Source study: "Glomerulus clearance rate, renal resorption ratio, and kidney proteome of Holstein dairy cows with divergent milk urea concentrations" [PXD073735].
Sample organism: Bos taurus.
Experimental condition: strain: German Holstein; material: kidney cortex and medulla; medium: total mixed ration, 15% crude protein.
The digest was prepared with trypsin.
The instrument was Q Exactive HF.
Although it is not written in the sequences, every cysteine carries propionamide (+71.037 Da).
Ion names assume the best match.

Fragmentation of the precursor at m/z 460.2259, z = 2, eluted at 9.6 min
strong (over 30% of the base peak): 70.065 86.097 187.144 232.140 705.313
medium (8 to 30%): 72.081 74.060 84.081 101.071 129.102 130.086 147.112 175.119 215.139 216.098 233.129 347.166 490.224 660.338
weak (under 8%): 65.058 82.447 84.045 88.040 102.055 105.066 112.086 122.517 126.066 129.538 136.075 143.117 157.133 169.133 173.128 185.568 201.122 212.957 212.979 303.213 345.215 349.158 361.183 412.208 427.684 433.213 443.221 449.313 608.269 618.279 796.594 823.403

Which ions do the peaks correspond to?
175.119 -> y1 +R | 361.183 -> y3 +GE | 490.224 -> y4 +E | 618.279 -> y5 +Q | 705.313 -> y6 +S | 215.139 -> b2 +TL | 74.060 -> a1 | 187.144 -> a2 | 173.128 -> int. LS-CO | 201.122 -> int. LS | 216.098 -> int. SQ | 84.045 -> immonium E-H2O | 86.097 -> immonium L/I | 101.071 -> immonium Q | 102.055 -> immonium E | 112.086 -> immonium R-NH3

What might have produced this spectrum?
TLSQEGER
Est. probability: 98%

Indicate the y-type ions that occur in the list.
y1, y3, y4, y5 and y6.

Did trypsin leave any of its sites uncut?
Zero.

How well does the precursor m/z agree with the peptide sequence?
The calculated value is m/z 460.2276, and the resulting error is -3.7 ppm.